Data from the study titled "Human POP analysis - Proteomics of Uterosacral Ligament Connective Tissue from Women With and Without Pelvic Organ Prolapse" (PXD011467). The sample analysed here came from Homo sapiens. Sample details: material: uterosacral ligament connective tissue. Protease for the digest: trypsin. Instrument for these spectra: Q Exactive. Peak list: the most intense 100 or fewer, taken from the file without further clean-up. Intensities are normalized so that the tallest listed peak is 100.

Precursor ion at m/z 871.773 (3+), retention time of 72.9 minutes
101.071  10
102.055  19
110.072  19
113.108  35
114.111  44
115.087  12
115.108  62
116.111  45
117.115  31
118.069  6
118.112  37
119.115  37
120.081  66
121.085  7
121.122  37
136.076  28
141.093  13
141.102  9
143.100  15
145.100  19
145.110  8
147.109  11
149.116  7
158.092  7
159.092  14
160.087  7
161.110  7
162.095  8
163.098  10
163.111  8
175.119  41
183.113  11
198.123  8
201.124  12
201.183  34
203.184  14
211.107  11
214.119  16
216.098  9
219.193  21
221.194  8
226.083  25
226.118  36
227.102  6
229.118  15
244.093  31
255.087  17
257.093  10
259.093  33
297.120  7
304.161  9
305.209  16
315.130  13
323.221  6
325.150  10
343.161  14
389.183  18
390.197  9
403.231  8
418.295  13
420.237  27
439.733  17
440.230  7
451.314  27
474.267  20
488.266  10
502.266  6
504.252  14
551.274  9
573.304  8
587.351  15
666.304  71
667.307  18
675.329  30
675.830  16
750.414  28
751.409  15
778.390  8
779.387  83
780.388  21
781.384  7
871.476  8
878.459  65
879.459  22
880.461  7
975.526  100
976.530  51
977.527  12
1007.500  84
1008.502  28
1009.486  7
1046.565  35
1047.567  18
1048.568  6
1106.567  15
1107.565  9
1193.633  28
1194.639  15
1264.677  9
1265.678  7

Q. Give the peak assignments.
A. {"175.119": "y1 +R", "304.161": "y2 +E", "403.231": "y3 +V", "474.267": "y4 +A", "587.351": "y5 +L", "750.414": "y6 +Y", "439.733": "y7++ +Q", "975.526": "y8 +P", "488.266": "y8++", "1046.565": "y9 +A", "1193.633": "y10 +F", "1264.677": "y11 +A", "420.237": "b1 +(itraq8)-D", "551.274": "b2 +M", "666.304": "b3 +D", "779.387": "b4 +L", "878.459": "b5 +V", "1007.500": "b6 +E", "1106.567": "b7 +V", "158.092": "y1-NH3", "198.123": "internal PQ-CO", "201.124": "internal DL-CO", "214.119": "internal VN", "216.098": "internal NE-CO", "226.083": "internal NE-H2O", "226.118": "internal PQ", "229.118": "internal DL", "244.093": "internal NE", "297.120": "internal NEA-H2O", "315.130": "internal NEA", "325.150": "internal EVN-H2O", "343.161": "internal EVN", "389.183": "internal PQY", "502.266": "internal PQYL", "573.304": "internal PQYLA", "101.071": "immonium Q", "102.055": "immonium E", "136.076": "immonium Y", "113.108": "tag reporter", "114.111": "tag reporter", "115.108": "tag reporter", "116.111": "tag reporter", "117.115": "tag reporter", "118.112": "tag reporter", "119.115": "tag reporter", "121.122": "tag reporter", "667.307": "b3 iso1", "780.388": "b4 iso1", "879.459": "b5 iso1", "880.461": "b5 iso2", "976.530": "y8 iso1", "977.527": "y8 iso2", "1008.502": "b6 iso1", "1047.567": "y9 iso1", "1048.568": "y9 iso2", "1107.565": "b7 iso1", "1194.639": "y10 iso1", "1265.678": "y11 iso1"}

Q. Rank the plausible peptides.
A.
1) (itraq8)-DMDLVEVNEAFAPQYLAVER, near certain

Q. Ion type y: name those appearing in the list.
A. y1, y2, y3, y4, y5, y6, y7, y8, y9, y10 and y11.

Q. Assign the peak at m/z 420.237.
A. m/z 420.237 is due to b1, that is, the first residue (D), charge 1+.

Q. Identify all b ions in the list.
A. b1, b2, b3, b4, b5, b6 and b7.

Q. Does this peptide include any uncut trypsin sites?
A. No, none.